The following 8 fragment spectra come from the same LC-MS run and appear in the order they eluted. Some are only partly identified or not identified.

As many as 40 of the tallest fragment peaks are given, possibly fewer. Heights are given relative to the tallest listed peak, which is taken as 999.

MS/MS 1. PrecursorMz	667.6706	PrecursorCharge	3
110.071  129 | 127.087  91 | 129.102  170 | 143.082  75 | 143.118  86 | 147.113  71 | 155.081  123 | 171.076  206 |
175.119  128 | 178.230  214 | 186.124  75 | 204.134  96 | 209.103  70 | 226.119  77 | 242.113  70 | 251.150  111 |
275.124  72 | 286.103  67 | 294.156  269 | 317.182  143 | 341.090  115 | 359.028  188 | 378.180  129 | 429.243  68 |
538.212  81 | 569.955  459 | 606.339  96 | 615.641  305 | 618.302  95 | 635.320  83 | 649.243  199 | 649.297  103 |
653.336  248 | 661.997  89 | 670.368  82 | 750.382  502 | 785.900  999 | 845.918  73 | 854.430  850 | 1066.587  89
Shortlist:
1) [Carbamyl]-LHHAC[Carbamidomethyl]QGAPVLRPSVC[Carbamidomethyl]R: 0.30
Measured neutral mass: 1999.990 Da
Identified fragments: y1 at 175.119, y5 at 618.302, y11^2 at 606.339, y12^2 at 670.368, y13^2 at 750.382, y14^2 at 785.900, y15^2 at 854.430, y15^3 at 569.955, y16^3 at 615.641, b2 at 294.156, y9-NH3 at 1066.587, y15-NH3^2 at 845.918, a1 at 129.102, prec-NH3^3 at 661.997, int(HA) at 209.103, int(GAP) at 226.119, int(HH) at 275.124, immonium H at 110.071

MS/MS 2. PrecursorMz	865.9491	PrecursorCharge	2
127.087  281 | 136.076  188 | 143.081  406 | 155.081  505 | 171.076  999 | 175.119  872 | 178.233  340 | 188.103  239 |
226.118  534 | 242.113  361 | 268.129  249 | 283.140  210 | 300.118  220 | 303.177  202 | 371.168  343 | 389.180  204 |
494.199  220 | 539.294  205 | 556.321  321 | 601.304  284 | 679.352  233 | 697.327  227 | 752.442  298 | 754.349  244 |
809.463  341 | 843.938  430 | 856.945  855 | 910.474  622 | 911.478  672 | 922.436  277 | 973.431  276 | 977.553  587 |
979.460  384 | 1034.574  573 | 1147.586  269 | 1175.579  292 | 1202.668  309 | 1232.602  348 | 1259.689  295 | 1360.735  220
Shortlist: unassigned
Measured neutral mass: 1729.884 Da

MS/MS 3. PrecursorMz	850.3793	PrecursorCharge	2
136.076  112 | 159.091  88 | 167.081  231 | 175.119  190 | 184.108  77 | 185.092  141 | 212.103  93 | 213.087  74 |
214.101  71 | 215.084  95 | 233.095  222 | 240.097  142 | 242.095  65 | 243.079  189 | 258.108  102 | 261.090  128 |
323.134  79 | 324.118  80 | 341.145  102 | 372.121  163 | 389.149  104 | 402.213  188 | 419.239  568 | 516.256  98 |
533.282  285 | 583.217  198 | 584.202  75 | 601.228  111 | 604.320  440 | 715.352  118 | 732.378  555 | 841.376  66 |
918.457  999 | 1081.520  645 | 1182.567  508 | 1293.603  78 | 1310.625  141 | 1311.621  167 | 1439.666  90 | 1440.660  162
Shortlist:
1) Q[Deamidated]MEQTYWQANPFR: 0.65
2) QMEQ[Deamidated]TYWQANPFR: 0.35
Taxon: Homo sapiens | Measured neutral mass: 1698.744 Da
Identified fragments, taking the likeliest candidate: y1 at 175.119, y3 at 419.239, y4 at 533.282, y5 at 604.320, y6 at 732.378, y7 at 918.457, y8 at 1081.520, y9 at 1182.567, y10 at 1310.625, y11 at 1439.666, b2 at 261.090, y3-NH3 at 402.213, y4-NH3 at 516.256, y6-NH3 at 715.352, y10-NH3 at 1293.603, b2-H2O at 243.079, b3-H2O at 372.121, b5-H2O at 601.228, a2 at 233.095, prec-H2O^2 at 841.376, int(NP-CO) at 184.108, int(NP) at 212.103, int(EQ-H2O) at 240.097, int(EQ) at 258.108, int(MEQ) at 389.149, immonium Y at 136.076, immonium W at 159.091, y10 M+1 at 1311.621

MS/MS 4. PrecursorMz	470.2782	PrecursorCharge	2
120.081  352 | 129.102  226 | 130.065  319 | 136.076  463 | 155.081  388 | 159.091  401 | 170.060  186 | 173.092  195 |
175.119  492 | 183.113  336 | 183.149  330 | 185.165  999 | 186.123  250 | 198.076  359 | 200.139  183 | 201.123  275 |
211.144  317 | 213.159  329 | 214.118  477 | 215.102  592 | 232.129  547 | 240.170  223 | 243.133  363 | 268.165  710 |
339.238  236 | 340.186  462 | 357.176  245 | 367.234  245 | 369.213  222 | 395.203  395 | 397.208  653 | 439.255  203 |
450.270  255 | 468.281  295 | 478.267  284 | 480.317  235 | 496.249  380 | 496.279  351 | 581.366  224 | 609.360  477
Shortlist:
1) IVGPLEVNV: 0.99
Chemical formula: C43H74N10O13 | Taxon: Homo sapiens | Measured neutral mass: 938.542 Da
Identified fragments: y2 at 232.129, b2 at 213.159, b4 at 367.234, b5 at 480.317, b6 at 609.360, y2-H2O at 214.118, y2-NH3 at 215.102, a2 at 185.165, a4 at 339.238, a6 at 581.366, int(GPL) at 268.165, int(PLE) at 340.186, int(GPLE) at 397.208, int(PLEV) at 439.255

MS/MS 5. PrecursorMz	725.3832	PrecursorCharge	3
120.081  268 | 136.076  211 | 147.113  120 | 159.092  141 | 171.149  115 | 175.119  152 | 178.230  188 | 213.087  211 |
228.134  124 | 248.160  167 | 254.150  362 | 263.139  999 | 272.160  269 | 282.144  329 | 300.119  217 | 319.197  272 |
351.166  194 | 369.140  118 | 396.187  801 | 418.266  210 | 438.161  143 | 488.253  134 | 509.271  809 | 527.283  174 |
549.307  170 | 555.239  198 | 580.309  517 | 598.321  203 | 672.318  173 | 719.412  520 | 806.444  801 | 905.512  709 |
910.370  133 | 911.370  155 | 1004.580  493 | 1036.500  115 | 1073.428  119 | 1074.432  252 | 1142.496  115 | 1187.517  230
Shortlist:
1) E[Carbamidomethyl]INLAPDSSSVVVSGLMVATK: 0.40
2) [Carbamidomethyl]-EINLAPDSSSVVVSGLMVATK: 0.10
Measured neutral mass: 2173.128 Da
Identified fragments, taking the likeliest candidate: y1 at 147.113, y2 at 248.160, y3 at 319.197, y4 at 418.266, y5 at 549.307, y7 at 719.412, y8 at 806.444, y9 at 905.512, y10 at 1004.580, b4 at 527.283, b5 at 598.321, b2-H2O at 282.144, b3-H2O at 396.187, b4-H2O at 509.271, b5-H2O at 580.309, a2 at 272.160, int(PD) at 213.087, int(IN) at 228.134, int(PDS) at 300.119

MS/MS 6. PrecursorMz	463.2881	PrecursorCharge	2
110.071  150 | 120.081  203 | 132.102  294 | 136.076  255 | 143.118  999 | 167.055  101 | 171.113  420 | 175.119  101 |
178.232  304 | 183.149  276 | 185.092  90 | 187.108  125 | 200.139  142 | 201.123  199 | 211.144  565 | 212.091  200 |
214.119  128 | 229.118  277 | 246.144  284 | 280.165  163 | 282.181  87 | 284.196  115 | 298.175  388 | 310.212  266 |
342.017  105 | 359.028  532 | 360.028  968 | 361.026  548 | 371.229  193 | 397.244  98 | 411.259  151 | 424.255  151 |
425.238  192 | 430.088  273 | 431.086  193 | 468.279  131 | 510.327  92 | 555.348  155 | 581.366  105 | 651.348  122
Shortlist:
1) GLLSPLVNL: 0.99
Chemical formula: C43H76N10O12 | Taxon: Homo sapiens | Measured neutral mass: 924.562 Da
Identified fragments: y1 at 132.102, y2 at 246.144, y5 at 555.348, b2 at 171.113, b3 at 284.196, b4 at 371.229, b5 at 468.279, b6 at 581.366, y2-NH3 at 229.118, a2 at 143.118, int(LSP-H2O) at 280.165, int(LSP) at 298.175, int(PLV) at 310.212, int(SPLV) at 397.244, int(LLSP) at 411.259, int(PLVN) at 424.255

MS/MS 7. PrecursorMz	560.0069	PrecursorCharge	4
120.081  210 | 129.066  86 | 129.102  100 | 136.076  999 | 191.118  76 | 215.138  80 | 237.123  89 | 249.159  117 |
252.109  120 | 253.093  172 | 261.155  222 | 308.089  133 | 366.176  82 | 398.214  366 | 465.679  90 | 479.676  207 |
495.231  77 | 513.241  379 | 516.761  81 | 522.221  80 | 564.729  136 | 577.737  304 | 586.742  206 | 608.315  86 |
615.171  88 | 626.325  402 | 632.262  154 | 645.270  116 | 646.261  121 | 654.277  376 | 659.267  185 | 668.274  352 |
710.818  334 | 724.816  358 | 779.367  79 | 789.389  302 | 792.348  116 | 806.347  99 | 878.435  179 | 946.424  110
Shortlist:
1) AGAFDDLTELTYLYLDHNK, carrying a calcium ion in place of two protons (+37.947 Da) at an undetermined site: 0.40
Measured neutral mass: 2235.998 Da
Identified fragments: y2 at 261.155, y3 at 398.214, y4 at 513.241, y5 at 626.325, y6 at 789.389, b2 at 129.066, y1-H2O at 129.102, y4-H2O at 495.231, y5-H2O at 608.315, int(LDH) at 366.176, immonium F at 120.081, immonium Y at 136.076

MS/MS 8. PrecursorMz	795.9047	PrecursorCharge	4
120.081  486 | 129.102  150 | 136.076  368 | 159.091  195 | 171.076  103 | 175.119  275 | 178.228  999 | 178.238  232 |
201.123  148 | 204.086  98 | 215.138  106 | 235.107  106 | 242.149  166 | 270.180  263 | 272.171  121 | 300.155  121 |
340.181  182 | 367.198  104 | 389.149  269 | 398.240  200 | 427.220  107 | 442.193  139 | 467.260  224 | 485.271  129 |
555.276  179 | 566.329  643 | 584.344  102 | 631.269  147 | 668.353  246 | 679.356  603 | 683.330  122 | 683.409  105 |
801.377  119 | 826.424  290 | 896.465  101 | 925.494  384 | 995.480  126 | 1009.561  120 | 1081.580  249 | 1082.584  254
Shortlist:
1) C[Carbamidomethyl]EVIEGLEDDTVVVALDLQGVVFPYFPR selected as M+1: 0.90
Chemical formula: C145H223N33O45S | Taxon: Homo sapiens | Measured neutral mass: 3179.590 Da (M+1 peak)
Identified fragments: y1 at 175.119, y2 at 272.171, y5 at 679.356, y5^2 at 340.181, y6 at 826.424, y7 at 925.494, y9 at 1081.580, b3 at 389.149, b5 at 631.269, b7 at 801.377, int(VVA) at 270.180, int(IEG) at 300.155, int(LQGV) at 398.240, immonium F at 120.081, immonium Y at 136.076, y9 M+1 at 1082.584

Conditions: Sample origin: Homo sapiens. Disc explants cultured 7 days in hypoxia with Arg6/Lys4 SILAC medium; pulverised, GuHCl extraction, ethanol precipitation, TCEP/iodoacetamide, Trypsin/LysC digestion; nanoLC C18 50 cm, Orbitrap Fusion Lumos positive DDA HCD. The sample: material: annulus fibrosus; treatment: ex vivo explant culture with heavy arginine and lysine in hypoxia (1% oxygen); time: 7 days; medium: arginine- and lysine-free alpha-MEM with 10% dialysed FBS, Arg6 and Lys4. The proteins were cleaved with trypsin. Instrument: Orbitrap Fusion Lumos; fragmentation: HCD.